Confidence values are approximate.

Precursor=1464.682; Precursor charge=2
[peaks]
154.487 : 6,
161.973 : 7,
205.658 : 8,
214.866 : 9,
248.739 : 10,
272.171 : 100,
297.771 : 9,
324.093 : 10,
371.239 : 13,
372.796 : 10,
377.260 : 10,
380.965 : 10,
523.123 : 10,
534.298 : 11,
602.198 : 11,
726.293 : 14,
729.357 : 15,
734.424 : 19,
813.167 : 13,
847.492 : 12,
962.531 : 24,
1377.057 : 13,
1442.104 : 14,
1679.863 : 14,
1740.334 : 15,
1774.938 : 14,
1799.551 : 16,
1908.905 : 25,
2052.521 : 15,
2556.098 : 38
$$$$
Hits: {"YIQGTGGDEVDDSMGVNDIDISLYVPR": 0.90}
Formula: C125H194N32O47S
Monoisotopic mass: 2927.3495 Da
Share of listed intensity explained: 41%
From protein: Zinc finger CCCH domain-containing protein 15 (Zc3h15, Q3TIV5)
Taxon: Mus musculus
Precursor neutral mass: 2927.349 Da
Order taken from the database: Y1-V10, D11-I19, S22-L23, P26-R27
Fragment matches:
272.171: y2
371.239: y3
534.298: y4
734.424: y6
847.492: y7
962.531: y8
1908.905: y17

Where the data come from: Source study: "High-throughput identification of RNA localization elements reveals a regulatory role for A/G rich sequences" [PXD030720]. Sample origin: Mus musculus. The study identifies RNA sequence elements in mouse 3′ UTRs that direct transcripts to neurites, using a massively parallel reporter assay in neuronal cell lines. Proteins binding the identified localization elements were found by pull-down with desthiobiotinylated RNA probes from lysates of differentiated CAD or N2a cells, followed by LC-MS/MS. The sample: material: RNA pull-down eluate from differentiated neuronal cell lysate; extract: desthiobiotinylated RNA affinity purification. Proteolysis was carried out with trypsin. Run on Q Exactive HF. Fragment peaks have been charge-reduced to 1+ wherever their charge could be determined.